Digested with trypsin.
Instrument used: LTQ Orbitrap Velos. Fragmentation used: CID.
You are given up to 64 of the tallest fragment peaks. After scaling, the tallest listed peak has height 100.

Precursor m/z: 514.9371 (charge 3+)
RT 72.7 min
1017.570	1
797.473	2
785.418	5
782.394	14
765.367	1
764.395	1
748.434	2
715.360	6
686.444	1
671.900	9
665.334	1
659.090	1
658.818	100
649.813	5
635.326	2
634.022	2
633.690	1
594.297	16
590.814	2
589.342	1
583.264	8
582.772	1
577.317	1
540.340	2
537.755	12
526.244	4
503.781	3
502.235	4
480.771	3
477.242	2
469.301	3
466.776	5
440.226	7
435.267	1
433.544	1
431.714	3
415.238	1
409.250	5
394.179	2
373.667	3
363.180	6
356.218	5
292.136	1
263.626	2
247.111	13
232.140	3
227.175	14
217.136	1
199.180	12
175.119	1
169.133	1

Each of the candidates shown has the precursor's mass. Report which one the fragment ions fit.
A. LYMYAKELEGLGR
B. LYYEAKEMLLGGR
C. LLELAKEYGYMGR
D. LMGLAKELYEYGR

C
The number of matched b and y ions is 3 for A, 4 for B, 21 for C and 4 for D.

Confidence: secure, 99%
Fragment assignments:
  175.119 y1
  199.180 a2
  227.175 b2
  232.140 y2
  263.626 y4++
  292.136 y5++
  356.218 b3
  363.180 y3
  373.667 y6++
  469.301 b4
  477.242 y12+++
  480.771 b8++
  502.235 y8++
  526.244 y4
  537.755 y9++
  540.340 b5
  583.264 y5
  590.814 b10++
  594.297 y10++
  649.813 y11-H2O++
  658.818 y11++
  715.360 y12++
  797.473 b7
  1017.570 b9